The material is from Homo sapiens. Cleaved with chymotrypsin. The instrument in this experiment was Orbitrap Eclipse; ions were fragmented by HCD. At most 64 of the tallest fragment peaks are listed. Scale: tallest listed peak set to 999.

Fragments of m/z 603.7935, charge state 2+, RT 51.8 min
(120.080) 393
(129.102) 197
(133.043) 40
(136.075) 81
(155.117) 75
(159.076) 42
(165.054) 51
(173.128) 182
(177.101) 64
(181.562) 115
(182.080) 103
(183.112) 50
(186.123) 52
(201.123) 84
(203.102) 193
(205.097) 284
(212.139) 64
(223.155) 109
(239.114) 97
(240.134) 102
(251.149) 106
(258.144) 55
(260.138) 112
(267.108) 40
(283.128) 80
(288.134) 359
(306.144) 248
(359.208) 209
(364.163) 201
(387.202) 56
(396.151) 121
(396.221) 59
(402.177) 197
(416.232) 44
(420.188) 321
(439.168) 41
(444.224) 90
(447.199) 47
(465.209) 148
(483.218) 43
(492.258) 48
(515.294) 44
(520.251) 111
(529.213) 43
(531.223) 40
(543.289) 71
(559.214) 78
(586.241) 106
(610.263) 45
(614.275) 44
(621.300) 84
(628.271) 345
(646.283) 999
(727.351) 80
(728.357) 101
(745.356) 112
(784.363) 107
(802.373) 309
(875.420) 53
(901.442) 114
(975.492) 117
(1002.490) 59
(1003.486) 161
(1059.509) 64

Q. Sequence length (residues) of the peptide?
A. 11 residues in total.

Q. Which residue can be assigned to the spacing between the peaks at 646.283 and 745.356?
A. The residue mass of valine (V) is 99.068, which matches the gap of 99.073.

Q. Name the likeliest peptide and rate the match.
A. FGTVGVPEHTY (0.99)

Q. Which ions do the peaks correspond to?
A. imm(F) = 120.08, imm(Y) = 136.08, internal GT = 159.08, internal TV-28 = 173.13, a2 = 177.10, y1 = 182.08, internal TV-18 = 183.11, internal TV = 201.12, b2 = 205.10, internal HT = 239.11, internal GTV-18 = 240.13, internal GTV = 258.14, internal EH = 267.11, y2 = 283.13, b3-18 = 288.13, b3 = 306.14, internal PEH = 364.16, b4-18 = 387.20, y3-18 = 402.18, y3 = 420.19, b5-18 = 444.22, internal PEHT = 465.21, y4-18 = 531.22, b6-18 = 543.29, y5-18 = 628.27, y5 = 646.28, y6 = 745.36, y7-18 = 784.36, y7 = 802.37, y8 = 901.44, y9 = 1002.49, y10 = 1059.51

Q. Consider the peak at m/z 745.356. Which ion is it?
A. Ion: y6. m/z: 745.356. Corresponds to the last 6 residues (VPEHTY), charge 1+.

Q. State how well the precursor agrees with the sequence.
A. theoretical_mz=603.7931; error=+0.6 ppm.